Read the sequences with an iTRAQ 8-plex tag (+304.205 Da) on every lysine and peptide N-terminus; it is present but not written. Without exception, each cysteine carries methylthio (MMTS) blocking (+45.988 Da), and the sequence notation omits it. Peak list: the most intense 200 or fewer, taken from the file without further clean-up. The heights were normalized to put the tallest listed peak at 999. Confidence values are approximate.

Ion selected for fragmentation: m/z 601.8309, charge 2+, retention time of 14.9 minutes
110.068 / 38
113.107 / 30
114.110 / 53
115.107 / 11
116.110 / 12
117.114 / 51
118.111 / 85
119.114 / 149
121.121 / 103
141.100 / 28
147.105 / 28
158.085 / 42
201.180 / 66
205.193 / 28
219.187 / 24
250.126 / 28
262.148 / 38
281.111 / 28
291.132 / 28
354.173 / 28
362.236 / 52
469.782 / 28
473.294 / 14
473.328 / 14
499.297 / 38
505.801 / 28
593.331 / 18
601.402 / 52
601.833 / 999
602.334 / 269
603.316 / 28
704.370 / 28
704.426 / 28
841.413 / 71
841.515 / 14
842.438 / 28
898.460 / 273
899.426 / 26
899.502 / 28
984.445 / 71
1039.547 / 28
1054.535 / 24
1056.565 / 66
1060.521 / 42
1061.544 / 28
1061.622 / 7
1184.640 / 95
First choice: GHTNQVSR
P(correct): 95%
Other contenders: none
Modified residues: only the fixed ones | Formula: C42[13C]7H83N18[15N]O16 | Calculated monoisotopic mass: 1201.6470 Da | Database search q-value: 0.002 | Protein: WD repeat-containing protein 1 (WDR1, O75083) | Position in protein: 363-370 | Organism: Homo sapiens | Neutral mass: 1201.647 Da
Interpreted peaks:
imm H 110.068
reporter 113.107
reporter 114.110
reporter 115.107
reporter 116.110
reporter 117.114
reporter 118.111
reporter 119.114
reporter 121.121
y2 262.148
b1 362.236
b2 499.297
precursor^2 601.833
precursor^2 M+1 602.334
y6 704.370
y7 841.413
b5 842.438

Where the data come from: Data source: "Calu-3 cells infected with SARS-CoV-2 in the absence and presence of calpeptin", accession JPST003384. In terms of species, the sample is from Homo sapiens. Sample conditions: strain: Calu-3; material: cells. Enzymatic digestion was performed using trypsin. Instrument of acquisition: TripleTOF 5600.